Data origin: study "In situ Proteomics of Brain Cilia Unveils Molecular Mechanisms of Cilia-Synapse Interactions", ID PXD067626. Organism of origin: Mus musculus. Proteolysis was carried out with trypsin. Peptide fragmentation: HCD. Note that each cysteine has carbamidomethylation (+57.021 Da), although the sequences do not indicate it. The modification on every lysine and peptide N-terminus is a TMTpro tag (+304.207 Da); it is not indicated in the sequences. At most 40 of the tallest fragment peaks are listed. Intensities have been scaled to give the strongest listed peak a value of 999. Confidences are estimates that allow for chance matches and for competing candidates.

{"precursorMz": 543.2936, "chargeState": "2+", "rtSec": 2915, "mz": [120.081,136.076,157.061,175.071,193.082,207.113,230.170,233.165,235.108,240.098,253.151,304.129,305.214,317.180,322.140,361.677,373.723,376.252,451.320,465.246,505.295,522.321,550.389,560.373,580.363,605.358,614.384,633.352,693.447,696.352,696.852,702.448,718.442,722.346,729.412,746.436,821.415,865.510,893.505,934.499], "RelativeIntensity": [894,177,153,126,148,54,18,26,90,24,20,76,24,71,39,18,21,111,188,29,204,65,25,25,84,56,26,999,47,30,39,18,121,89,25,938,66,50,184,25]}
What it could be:
1. AEQLFSS (secure)
Modifications: only the fixed ones; Theoretical neutral mass: 1084.5725 Da; Mass error: +0.1 ppm; Intensity explained: 75%; Bond coverage: 5 of 6; Source protein: Chronophin (Pdxp, P60487); Peptide ends: one end was not made by the enzyme; Residues the ladder does not order: none
Fragment ions:
120.081: immonium F
175.071: y2-18
193.082: y2
207.113: FS-28 internal
235.108: FS internal
305.214: cleaved tag
322.140: y3-18
376.252: b1
505.295: b2
605.358: a3
633.352: b3
718.442: a4
729.412: b4-17
746.436: b4
865.510: a5
893.505: b5